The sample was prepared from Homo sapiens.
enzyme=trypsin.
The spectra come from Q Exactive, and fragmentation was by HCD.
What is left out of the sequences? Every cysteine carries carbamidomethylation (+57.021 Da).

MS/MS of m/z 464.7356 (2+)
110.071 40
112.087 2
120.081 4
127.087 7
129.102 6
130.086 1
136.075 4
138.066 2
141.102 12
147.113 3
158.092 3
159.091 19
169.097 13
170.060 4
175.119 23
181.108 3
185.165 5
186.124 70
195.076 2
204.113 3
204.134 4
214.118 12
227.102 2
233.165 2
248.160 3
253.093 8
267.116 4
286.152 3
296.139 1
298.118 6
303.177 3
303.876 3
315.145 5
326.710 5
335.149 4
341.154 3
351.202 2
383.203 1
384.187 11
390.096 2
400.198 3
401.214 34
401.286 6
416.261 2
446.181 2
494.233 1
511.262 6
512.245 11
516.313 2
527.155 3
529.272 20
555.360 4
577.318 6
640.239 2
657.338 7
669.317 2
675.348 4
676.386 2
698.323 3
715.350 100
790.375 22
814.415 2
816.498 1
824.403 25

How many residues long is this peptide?
It contains 7 residues.

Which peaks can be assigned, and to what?
112.087 -> imm R-NH3; 158.092 -> y1-NH3; 159.091 -> imm W; 175.119 -> y1; 186.124 -> a2; 214.118 -> b2; 227.102 -> int. PE; 286.152 -> y2-H2O; 315.145 -> int. WQ; 383.203 -> y3-H2O; 384.187 -> y3-NH3; 400.198 -> b3; 401.214 -> y3; 511.262 -> y4-H2O; 512.245 -> y4-NH3; 529.272 -> y4; 698.323 -> y5-NH3; 715.350 -> y5; 814.415 -> y6

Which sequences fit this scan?
NVWQPER (99%)

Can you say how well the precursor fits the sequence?
The calculated value is m/z 464.7354, and the resulting error is +0.4 ppm.

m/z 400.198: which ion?
It is b3 at m/z 400.198: the first 3 residues (NVW), charge 1+.